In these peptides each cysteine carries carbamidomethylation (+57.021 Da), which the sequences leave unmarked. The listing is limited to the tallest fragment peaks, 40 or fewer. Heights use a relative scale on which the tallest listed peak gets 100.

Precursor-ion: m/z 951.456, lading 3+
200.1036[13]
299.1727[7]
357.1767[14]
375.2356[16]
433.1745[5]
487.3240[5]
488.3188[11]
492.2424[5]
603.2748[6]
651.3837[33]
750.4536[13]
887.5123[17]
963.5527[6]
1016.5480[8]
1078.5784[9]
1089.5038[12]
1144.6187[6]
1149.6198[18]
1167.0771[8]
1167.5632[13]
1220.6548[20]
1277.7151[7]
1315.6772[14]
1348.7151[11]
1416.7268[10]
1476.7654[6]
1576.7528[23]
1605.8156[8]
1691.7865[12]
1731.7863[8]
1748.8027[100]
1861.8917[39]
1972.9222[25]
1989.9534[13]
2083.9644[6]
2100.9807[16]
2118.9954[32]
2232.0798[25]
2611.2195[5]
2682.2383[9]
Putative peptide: AVADYTLEQIGDCTGNQEHVYLSLR
Match confidence: 0.99
Lower-ranked matches: none close
Modified residues: only the fixed ones | Monoisotopic mass: 2851.3447 Da | Cleavages seen: 20 of 24 | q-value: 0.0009 | Protein match: Apolipoprotein Bb, tandem duplicate 1 isoform X1 (apobb.1, A0A8M2B7H0) | Neutral mass: 2851.346 Da
Peak assignments:
200.1036[13] ?
299.1727[7] int. QIG
357.1767[14] b4+
375.2356[16] y3+
433.1745[5] ?
487.3240[5] ?
488.3188[11] y4+
492.2424[5] ?
603.2748[6] b6-H2O+
651.3837[33] y5+
750.4536[13] y6+
887.5123[17] y7+
963.5527[6] ?
1016.5480[8] y8+
1078.5784[9] ?
1089.5038[12] ?
1144.6187[6] y9+
1149.6198[18] ?
1167.0771[8] y20++
1167.5632[13] ?
1220.6548[20] ?
1277.7151[7] ?
1315.6772[14] y11+
1348.7151[11] ?
1416.7268[10] y12+
1476.7654[6] ?
1576.7528[23] y13+
1605.8156[8] ?
1691.7865[12] y14+
1731.7863[8] y15-NH3+
1748.8027[100] y15+
1861.8917[39] y16+
1972.9222[25] y17-NH3+
1989.9534[13] y17+
2083.9644[6] ?
2100.9807[16] y18-H2O+
2118.9954[32] y18+
2232.0798[25] y19+
2611.2195[5] y22+
2682.2383[9] y23+

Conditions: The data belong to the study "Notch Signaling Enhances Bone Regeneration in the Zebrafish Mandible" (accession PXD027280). Sampled organism(s): Danio rerio. Experimental condition: material: regenerating mandible tissue. The digest was prepared with trypsin. Tandem mass spectra were obtained on Q Exactive HF. Fragment peaks have been charge-reduced to 1+ wherever their charge could be determined.